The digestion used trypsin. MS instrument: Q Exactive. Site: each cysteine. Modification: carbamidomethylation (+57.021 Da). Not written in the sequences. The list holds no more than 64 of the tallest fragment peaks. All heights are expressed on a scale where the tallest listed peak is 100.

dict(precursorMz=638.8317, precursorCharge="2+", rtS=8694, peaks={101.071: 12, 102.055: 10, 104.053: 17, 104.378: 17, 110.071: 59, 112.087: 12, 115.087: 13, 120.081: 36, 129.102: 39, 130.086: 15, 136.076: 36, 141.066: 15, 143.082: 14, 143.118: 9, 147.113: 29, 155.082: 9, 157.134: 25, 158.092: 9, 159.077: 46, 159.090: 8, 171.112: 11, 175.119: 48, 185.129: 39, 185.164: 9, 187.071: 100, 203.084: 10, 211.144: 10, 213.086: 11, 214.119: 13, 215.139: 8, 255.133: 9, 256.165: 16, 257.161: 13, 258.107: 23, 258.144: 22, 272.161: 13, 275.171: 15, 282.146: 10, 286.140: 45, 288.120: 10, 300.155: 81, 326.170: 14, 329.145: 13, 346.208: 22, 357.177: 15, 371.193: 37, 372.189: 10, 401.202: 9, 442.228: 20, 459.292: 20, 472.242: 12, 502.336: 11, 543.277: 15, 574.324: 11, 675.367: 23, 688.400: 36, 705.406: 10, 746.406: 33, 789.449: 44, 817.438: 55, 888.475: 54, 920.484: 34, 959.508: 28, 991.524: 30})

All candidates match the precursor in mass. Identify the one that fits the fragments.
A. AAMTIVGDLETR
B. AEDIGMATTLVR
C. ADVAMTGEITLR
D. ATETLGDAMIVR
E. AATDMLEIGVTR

ADVAMTGEITLR, listed as C.

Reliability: confident
Fragment matches:
102.055	immonium E
104.053	immonium M
112.087	immonium R-NH3
158.092	y1-NH3
159.077	a2
175.119	y1
187.071	b2
258.144	a3
282.146	internal GEI-H2O
286.140	b3
288.120	internal TGE
300.155	internal GEI
357.177	b4
401.202	internal TGEI
502.336	y4
688.400	y6
789.449	y7
920.484	y8
991.524	y9